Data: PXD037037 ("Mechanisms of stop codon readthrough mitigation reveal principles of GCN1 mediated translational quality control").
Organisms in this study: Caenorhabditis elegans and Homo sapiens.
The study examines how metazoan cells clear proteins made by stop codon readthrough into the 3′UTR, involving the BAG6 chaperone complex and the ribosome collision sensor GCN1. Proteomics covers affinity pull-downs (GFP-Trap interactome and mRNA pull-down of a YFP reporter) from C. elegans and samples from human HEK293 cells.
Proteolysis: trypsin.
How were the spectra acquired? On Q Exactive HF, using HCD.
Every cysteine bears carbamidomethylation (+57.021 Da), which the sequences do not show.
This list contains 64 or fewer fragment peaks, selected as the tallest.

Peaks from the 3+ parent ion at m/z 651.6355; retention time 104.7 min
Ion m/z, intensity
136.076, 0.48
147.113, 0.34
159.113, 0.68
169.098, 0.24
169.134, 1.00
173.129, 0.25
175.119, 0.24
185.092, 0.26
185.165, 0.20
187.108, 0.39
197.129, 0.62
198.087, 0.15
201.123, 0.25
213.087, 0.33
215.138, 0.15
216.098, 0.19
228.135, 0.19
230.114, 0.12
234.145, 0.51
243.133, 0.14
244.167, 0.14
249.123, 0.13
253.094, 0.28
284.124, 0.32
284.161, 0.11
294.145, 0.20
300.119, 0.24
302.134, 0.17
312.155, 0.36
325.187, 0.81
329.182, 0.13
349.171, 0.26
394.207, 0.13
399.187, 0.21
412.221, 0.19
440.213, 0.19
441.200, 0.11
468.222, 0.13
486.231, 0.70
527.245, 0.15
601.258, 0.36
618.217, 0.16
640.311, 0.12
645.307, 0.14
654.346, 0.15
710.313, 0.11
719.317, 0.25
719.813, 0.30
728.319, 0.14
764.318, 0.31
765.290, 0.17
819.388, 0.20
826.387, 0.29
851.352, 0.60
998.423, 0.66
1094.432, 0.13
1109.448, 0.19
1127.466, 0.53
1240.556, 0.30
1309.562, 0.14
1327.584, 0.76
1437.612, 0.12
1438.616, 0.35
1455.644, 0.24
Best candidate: VSDPVQSLEFSYDHDSK (confidence 99%)
Modified residues: none
Mass error: +2.4 ppm
Matched intensity: 86%
Protein match: Glucosidase II subunit alpha (aagr-3, Q20239)
Organism: Caenorhabditis elegans
Interpreted peaks: {"147.113": "y1", "234.145": "y2", "349.171": "y3", "486.231": "y4", "601.258": "y5", "764.318": "y6", "851.352": "y7", "998.423": "y8", "1127.466": "y9", "1240.556": "y10", "1327.584": "y11", "1455.644": "y12", "728.319": "y12++", "826.387": "y14++", "187.108": "b2", "302.134": "b3", "399.187": "b4", "468.222": "y4-H2O", "1109.448": "y9-H2O", "1309.562": "y11-H2O", "1437.612": "y12-H2O", "1438.616": "y12-NH3", "719.317": "y12-H2O++", "719.813": "y12-NH3++", "169.098": "b2-H2O", "284.124": "b3-H2O", "159.113": "a2", "169.134": "int. PV-CO", "173.129": "int. SL-CO", "185.092": "int. DP-CO", "197.129": "int. PV", "198.087": "int. QS-H2O", "201.123": "int. SL", "213.087": "int. DP", "215.138": "int. LE-CO", "216.098": "int. QS", "228.135": "int. VQ", "243.133": "int. LE", "253.094": "int. DH", "300.119": "int. SDP", "312.155": "int. DPV", "325.187": "int. PVQ", "329.182": "int. QSL", "412.221": "int. PVQS", "440.213": "int. DPVQ", "654.346": "int. PVQSLE", "136.076": "imm Y"}